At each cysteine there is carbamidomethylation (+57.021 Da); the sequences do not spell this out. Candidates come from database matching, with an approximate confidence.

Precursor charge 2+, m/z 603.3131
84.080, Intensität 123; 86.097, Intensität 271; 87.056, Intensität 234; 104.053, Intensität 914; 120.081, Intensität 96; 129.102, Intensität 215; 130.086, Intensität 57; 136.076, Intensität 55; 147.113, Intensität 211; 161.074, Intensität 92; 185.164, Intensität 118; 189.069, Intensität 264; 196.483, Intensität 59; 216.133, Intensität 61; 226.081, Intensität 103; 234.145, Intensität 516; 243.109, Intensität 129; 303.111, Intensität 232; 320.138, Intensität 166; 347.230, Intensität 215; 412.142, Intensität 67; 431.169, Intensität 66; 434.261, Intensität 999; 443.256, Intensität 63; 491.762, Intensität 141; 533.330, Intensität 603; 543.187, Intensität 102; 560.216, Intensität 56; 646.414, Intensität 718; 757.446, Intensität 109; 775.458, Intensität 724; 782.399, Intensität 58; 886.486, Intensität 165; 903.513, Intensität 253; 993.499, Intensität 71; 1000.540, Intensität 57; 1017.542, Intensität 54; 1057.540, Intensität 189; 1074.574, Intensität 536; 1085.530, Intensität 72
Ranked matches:
- MGNQELVSLSK (confidence 99%)
Mods: none
Precursor mass error: -0.4 ppm
Share of listed intensity explained: 89%
Bond coverage: 10 of 10
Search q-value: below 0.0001
Organism: Sordaria macrospora
Neutral mass: 1204.612 Da
Interpreted peaks:
  147.113 y1
  234.145 y2
  347.230 y3
  434.261 y4
  533.330 y5
  646.414 y6
  775.458 y7
  903.513 y8
  1017.542 y9
  1074.574 y10
  189.069 b2
  303.111 b3
  431.169 b4
  560.216 b5
  129.102 y1-H2O
  130.086 y1-NH3
  216.133 y2-H2O
  757.446 y7-H2O
  886.486 y8-NH3
  443.256 y8-H2O++
  1000.540 y9-NH3
  1057.540 y10-NH3
  543.187 b5-NH3
  161.074 a2
  243.109 int. NQ
  84.080 immonium K-NH3
  86.097 immonium L/I
  87.056 immonium N
  104.053 immonium M

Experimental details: Biological source: Sordaria macrospora. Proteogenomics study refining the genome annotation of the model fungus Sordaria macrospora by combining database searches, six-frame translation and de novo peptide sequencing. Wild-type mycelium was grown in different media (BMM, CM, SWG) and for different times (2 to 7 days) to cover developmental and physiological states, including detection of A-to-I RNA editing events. Sample details: strain: R19027 (wild type); genotype: wild type; genome: PRJNA391581; material: mycelium; time: 7 days; medium: BMM liquid medium; method: trypsin digestion, pH 8. Proteolytic enzyme: trypsin.